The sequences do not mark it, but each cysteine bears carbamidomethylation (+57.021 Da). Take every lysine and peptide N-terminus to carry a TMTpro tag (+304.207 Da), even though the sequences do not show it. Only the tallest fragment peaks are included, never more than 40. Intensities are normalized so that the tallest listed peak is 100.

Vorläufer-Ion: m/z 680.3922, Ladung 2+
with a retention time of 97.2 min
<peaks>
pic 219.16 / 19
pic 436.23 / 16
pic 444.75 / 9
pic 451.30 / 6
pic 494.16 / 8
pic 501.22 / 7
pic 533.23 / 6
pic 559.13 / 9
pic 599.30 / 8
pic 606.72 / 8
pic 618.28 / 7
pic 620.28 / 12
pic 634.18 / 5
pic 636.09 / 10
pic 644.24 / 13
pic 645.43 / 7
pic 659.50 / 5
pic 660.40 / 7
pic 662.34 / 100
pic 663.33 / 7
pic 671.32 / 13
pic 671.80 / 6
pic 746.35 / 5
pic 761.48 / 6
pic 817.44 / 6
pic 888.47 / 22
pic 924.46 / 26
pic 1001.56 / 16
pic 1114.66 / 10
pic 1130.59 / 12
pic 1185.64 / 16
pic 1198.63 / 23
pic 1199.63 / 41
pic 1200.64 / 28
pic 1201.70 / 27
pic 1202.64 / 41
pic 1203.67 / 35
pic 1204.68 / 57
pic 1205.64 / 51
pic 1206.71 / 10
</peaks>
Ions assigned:
mz,ion
761.48,y7
924.46,y8
436.23,b1
599.30,b2
746.35,b3
817.44,b4
888.47,b5
1001.56,b6
1114.66,b7
1185.64,b8
671.32,precursor-18(2+)
Assignment: MYFAALLAR
Conf.: confident, 99%
Elemental formula: C58[13C]7H103N13[15N]2O14S
Mass error: -0.5 ppm

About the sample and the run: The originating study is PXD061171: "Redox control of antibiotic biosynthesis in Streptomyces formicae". The sample material stems from Streptomyces formicae. Conditions of this sample: material: whole-cell biomass; medium: SFM agar; time: 5 days growth. Digest: trypsin. Fragmentation by CID; spectra measured on Orbitrap Eclipse. Fragment masses are of low resolution, good to about 0.5 m/z.